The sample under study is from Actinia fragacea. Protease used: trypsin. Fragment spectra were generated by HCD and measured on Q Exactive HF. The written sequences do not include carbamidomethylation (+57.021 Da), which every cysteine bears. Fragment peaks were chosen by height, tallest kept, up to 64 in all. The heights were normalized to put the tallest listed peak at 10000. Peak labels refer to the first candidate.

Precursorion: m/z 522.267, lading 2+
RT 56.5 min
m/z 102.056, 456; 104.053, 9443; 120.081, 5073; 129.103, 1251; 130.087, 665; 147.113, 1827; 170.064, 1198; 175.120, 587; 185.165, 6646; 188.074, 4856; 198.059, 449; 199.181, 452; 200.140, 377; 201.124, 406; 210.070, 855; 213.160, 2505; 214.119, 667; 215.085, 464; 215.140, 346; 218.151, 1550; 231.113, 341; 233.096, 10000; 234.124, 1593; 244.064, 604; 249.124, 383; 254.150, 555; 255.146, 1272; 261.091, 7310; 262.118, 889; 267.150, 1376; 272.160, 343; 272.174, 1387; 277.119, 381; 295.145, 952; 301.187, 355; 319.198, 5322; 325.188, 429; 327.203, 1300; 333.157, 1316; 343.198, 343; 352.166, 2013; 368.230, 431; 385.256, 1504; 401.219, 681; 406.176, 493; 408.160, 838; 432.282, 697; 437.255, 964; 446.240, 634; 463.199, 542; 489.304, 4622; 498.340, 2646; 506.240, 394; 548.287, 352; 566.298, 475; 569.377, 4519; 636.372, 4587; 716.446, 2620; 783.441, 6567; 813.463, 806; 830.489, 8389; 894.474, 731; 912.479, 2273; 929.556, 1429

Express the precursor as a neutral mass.
Take the m/z, subtract 1.00728, multiply what remains by 2, and you get 1042.519 Da.

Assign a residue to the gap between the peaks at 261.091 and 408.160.
They sit 147.069 apart, and that matches phenylalanine (F) (residue mass 147.068).

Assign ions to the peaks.
- y_1, 147.113
- y_2, 218.151
- y_3, 319.198
- y_4, 432.282
- y_5, 489.304
- y_6, 636.372
- y_7, 783.441
- y_8, 912.479
- b_2, 261.091
- b_3, 408.160
- y_1-H2O, 129.103
- y_1-NH3, 130.087
- y_2-H2O, 200.140
- y_2-NH3, 201.124
- y_3-H2O, 301.187
- y_8-H2O, 894.474
- a_2, 233.096
- int IT, 215.140
- int EF-CO, 249.124
- int GIT-H2O, 254.150
- int FF-CO, 267.150
- int GIT, 272.160
- int EF, 277.119
- int FF, 295.145
- int GITA, 343.198
- int FFG, 352.166
- imm E, 102.056
- imm M, 104.053
- imm F, 120.081

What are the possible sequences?
MEFFGITAK, 99%